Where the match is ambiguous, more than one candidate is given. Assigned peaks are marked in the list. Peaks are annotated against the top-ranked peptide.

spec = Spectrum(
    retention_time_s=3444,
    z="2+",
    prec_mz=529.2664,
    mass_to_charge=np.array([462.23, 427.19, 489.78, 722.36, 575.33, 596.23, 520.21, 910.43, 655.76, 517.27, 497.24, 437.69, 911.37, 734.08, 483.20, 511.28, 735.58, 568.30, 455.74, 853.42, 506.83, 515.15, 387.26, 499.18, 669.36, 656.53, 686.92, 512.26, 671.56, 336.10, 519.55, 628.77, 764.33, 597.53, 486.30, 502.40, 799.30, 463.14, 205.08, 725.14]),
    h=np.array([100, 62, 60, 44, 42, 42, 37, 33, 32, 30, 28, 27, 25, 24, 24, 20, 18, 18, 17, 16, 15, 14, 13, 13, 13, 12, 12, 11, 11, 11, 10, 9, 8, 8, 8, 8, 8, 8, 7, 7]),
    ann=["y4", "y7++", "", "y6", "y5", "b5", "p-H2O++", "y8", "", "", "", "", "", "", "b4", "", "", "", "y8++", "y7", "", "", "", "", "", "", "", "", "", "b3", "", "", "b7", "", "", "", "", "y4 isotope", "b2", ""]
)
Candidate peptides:
- FGMM(ox)IPAFK (confidence 0.99)
Modifications: oxidation on M4
Theoretical neutral mass: 1056.5136 Da
Share of listed intensity explained: 50%
Bonds covered: 6 of 8
Protein: Sulfide-quinone reductase (BAE27_14210, A0A1E7YUC4)
Residues: 257-265
Neutral mass: 1056.518 Da

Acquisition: Source species: Acidithiobacillus caldus. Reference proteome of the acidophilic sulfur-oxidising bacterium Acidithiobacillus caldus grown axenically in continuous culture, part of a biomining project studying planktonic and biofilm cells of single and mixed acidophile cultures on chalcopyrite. Sample details: strain: DSM 8584; genome: GCF_000175575.2; setting: axenic continuous culture, 38 °C; medium: Mackintosh basal salt medium with 5 mM potassium tetrathionate, pH 2.0. Proteolysis was carried out with trypsin. The mass spectrometer used was LTQ Orbitrap Elite, with CID as the fragmentation method. Fragments were measured at unit resolution, so match them within 0.5 m/z.